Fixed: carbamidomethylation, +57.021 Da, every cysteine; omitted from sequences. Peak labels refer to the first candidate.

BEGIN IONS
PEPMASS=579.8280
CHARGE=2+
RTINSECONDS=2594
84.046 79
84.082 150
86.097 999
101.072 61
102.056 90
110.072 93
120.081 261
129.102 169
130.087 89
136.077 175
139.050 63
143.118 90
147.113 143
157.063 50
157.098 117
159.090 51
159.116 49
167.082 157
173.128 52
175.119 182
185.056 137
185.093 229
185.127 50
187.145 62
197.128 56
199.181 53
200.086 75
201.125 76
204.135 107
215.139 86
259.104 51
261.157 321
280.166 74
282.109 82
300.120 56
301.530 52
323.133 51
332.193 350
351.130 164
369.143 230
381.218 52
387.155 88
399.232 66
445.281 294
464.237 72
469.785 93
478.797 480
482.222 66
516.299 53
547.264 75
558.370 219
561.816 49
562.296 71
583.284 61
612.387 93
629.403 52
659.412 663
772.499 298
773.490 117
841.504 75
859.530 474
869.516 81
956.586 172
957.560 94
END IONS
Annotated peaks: imm K-NH3 = 84.082; imm L/I = 86.097; y1-H2O+ = 129.102; y1-NH3+ = 130.087; y1+ = 147.113; int SP-CO = 157.098; int SP-H2O = 167.082; int SL-CO = 173.128; b2-H2O+ = 185.056; int SP = 185.093; int LT-CO = 187.145; int LT-H2O = 197.128; int SL = 201.125; y2+ = 204.135; int LT = 215.139; y3+ = 261.157; b3-H2O+ = 282.109; b3+ = 300.120; y4+ = 332.193; b4-H2O+ = 369.143; b4+ = 387.155; y5+ = 445.281; y10-H2O++ = 469.785; y10++ = 478.797; b5-H2O+ = 482.222; y6+ = 558.370; b6-H2O+ = 583.284; y7+ = 659.412; y8+ = 772.499; y9-H2O+ = 841.504; y9+ = 859.530; y10+ = 956.586
Interpretation: [+27.9949]-SSPSLTILAGGK
Match confidence: probable
Modified residues: formylation on the N-terminus | Chemical formula: C50H87N13O18 | Error: +10.6 ppm | Share of listed intensity explained: 71% | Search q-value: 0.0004 | Protein: Delta-1-pyrroline-5-carboxylate dehydrogenase, mitochondrial (ALDH4A1, P30038) | Location: 409-420 | Taxon: Homo sapiens | Stretches of unproven order: S1-S2

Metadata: Sample origin: Homo sapiens. Sample details: material: kidney biopsy, formalin-fixed paraffin-embedded; clinical group: focal segmental glomerulosclerosis (children). Protease used: trypsin. Acquisition: HCD on Q Exactive HF.